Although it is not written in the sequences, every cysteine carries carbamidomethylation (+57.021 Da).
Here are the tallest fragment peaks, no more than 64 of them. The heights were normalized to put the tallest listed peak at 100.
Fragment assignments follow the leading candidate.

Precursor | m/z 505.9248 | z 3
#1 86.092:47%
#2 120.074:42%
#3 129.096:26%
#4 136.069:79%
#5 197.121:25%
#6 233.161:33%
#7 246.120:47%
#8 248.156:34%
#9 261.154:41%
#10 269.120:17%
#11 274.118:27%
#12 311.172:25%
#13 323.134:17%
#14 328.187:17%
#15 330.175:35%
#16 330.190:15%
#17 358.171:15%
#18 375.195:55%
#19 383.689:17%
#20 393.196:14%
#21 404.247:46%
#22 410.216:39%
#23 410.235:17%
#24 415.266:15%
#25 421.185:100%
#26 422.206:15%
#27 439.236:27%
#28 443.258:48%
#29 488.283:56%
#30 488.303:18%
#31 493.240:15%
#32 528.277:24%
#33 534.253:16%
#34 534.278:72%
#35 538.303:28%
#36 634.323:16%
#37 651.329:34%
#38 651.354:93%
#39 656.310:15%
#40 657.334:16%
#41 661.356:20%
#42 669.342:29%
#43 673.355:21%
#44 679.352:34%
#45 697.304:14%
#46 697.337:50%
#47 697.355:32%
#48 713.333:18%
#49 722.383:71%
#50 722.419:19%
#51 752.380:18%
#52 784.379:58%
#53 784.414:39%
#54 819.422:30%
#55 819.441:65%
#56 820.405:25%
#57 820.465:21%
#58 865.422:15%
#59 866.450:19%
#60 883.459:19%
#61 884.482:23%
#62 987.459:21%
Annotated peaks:
y2 261.15
y3 375.20
y4 488.28
y5 651.35
y6 722.38
y7 819.44
y7^2+ 410.22
b3 421.19
b4 534.28
b5 697.34
b7 865.42
y3-17 358.17
y5-17 634.32
a2 233.16
a3 393.20
a5 669.34
First choice: FICIYPAYLNNK (firm, 99%)
Precursor mass error: -4.3 ppm; Backbone bonds with an ion: 8 of 11; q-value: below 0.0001; Source protein: Signal recognition particle 19 kDa protein (SRP19, P09132); Protein positions: 15-26; Taxon: Homo sapiens; Observed mass: 1514.753 Da; Residues whose order the peaks leave open: F1-C3, N11-K12

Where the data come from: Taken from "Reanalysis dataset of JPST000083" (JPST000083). Material from Homo sapiens was analysed. Experimental condition: strain: 414C2 induced pluripotent stem cell line; material: cells. For digestion, trypsin was used. The spectra were recorded on TripleTOF 5600.